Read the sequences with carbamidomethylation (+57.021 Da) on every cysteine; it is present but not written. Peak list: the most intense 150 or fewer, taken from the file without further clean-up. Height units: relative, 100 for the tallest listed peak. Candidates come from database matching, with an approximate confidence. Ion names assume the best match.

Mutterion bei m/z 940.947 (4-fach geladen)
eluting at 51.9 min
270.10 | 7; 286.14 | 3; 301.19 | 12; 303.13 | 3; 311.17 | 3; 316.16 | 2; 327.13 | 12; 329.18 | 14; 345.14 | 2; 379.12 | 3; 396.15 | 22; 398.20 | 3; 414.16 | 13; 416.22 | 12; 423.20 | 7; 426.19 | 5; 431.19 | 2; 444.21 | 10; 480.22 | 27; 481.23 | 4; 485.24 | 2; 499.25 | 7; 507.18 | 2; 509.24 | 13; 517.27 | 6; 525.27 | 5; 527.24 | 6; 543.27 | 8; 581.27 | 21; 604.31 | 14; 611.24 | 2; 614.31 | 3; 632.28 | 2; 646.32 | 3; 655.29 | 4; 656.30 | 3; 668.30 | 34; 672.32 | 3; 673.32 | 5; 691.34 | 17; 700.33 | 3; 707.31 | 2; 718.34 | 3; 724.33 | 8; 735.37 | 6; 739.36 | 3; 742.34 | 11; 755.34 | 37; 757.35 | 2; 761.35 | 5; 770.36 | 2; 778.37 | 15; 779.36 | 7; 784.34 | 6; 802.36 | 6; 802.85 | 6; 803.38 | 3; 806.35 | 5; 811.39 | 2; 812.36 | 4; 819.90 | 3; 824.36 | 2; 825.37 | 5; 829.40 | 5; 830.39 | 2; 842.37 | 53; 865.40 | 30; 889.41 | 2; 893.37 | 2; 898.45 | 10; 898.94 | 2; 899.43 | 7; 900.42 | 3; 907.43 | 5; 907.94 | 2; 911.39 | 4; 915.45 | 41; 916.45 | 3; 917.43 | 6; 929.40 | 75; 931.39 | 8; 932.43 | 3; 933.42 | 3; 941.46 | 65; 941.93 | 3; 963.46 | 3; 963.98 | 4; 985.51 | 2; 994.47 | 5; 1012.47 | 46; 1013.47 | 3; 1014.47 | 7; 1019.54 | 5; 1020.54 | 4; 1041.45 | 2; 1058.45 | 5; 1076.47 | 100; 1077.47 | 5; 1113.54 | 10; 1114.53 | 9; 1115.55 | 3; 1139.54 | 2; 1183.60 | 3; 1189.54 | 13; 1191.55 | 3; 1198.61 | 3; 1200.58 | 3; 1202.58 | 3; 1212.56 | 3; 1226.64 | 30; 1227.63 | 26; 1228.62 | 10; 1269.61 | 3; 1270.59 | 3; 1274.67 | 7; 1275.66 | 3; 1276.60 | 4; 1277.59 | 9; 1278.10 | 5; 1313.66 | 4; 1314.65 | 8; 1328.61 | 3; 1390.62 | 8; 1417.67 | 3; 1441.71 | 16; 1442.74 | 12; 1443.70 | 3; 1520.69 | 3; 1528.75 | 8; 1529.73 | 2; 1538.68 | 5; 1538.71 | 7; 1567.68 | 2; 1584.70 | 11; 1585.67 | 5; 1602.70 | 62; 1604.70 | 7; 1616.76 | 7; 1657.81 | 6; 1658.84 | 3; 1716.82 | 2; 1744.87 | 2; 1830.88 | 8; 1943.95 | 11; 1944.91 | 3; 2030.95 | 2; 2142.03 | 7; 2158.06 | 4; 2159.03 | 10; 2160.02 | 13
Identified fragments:
286.14 int. AVD
301.19 a4
303.13 int. SQS
311.17 b4-H2O
327.13 int. PDGG
329.18 b4
414.16 int. PDGGS
416.22 y4-CH4SO
423.20 y3
426.19 b5-H2O
431.19 int. SQSQ
444.21 b5
480.22 y4
481.23 y4 M+1
517.27 y5-CH4SO
525.27 b6-H2O
527.24 int. PDGGSI
543.27 b6
581.27 y5
668.30 y6
672.32 b7
691.34 y7-CH4SO
755.34 y7
819.90 b16-H2O(2+)
824.36 y8-H2O
842.37 y8
865.40 y9-CH4SO
907.43 b18-NH3(2+)
911.39 y9-H2O
915.45 b9
916.45 b9 M+1
929.40 y9
963.46 b19-H2O(2+)
963.98 b19-NH3(2+)
1012.47 y10-CH4SO
1013.47 y10-CH4SO M+1
1058.45 y10-H2O
1076.47 y10
1077.47 y10 M+1
1113.54 b11
1189.54 y11
1226.64 b12
1227.63 b12 M+1
1269.61 y13-CH4SO
1276.60 y12
1277.59 b26-H2O(2+)
1278.10 b26-H2O(2+) M+1
1313.66 b13
1390.62 y14
1441.71 b14
1528.75 b15
1538.71 b31-NH3(2+)
1584.70 y16-H2O
1585.67 y16-NH3
1602.70 y16
1830.88 b18
1943.95 b19
2142.03 b21-NH3
2159.03 b21
2160.02 b21 M+1
Leading candidate: ASAVDVESRPTISQSQSSISQPDGGSIFSSSSTGTM[Oxidation]R - 99%
Modifications: oxidation on M36
Formula: C152H250N46O63S
Share of listed intensity explained: 65%
Protein: Uncharacterized protein (SMACR_03470, A0A8S8ZVP4)
Organism: Sordaria macrospora
Measured neutral mass: 3759.759 Da

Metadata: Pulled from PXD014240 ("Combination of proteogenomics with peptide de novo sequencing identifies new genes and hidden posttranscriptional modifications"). In terms of species, the sample is from Sordaria macrospora. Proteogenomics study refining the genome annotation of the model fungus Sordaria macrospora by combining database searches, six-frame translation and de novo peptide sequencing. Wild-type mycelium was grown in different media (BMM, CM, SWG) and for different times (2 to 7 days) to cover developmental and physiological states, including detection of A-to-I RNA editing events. Sample conditions: strain: R19027 (wild type); genotype: wild type; genome: PRJNA391581; material: mycelium; time: 7 days; medium: BMM liquid medium; method: trypsin digestion, pH 8. The proteins were cleaved with trypsin.